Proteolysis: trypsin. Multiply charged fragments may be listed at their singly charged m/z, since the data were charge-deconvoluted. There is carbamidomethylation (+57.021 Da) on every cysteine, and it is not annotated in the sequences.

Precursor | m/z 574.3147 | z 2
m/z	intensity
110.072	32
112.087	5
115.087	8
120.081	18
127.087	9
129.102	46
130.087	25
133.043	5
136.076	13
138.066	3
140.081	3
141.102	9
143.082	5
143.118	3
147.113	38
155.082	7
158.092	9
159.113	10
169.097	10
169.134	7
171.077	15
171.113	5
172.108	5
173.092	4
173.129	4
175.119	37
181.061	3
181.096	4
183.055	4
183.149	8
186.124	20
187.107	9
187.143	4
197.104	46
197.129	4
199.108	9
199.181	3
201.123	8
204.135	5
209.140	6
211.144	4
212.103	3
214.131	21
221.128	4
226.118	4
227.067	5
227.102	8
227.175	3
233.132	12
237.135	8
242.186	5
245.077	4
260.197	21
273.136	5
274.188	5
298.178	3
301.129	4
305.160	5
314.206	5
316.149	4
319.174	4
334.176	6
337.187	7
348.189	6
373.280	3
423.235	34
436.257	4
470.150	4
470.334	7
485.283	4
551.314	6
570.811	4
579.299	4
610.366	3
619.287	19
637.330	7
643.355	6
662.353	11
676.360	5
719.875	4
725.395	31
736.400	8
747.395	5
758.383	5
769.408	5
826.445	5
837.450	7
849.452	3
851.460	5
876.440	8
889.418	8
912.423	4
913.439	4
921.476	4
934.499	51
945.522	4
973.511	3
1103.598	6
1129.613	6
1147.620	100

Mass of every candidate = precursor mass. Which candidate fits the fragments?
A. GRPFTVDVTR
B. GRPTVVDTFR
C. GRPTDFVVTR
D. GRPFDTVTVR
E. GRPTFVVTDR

Answer: B
b and y ion matches: 5 for A, 11 for B, 6 for C, 6 for D and 6 for E.

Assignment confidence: 99%
Ions assigned: 175.119: y1 | 423.235: y3 | 637.330: y5 | 736.400: y6 | 837.450: y7 | 934.499: y8 | 214.131: b2 | 610.366: b6 | 725.395: b7 | 826.445: b8 | 973.511: b9 | 158.092: y1-NH3 | 305.160: y2-NH3 | 197.104: b2-NH3 | 945.522: a9 | 1147.620: parent | 298.178: internal-PTV | 316.149: internal-VDT | 112.087: immonium R-NH3 | 120.081: immonium F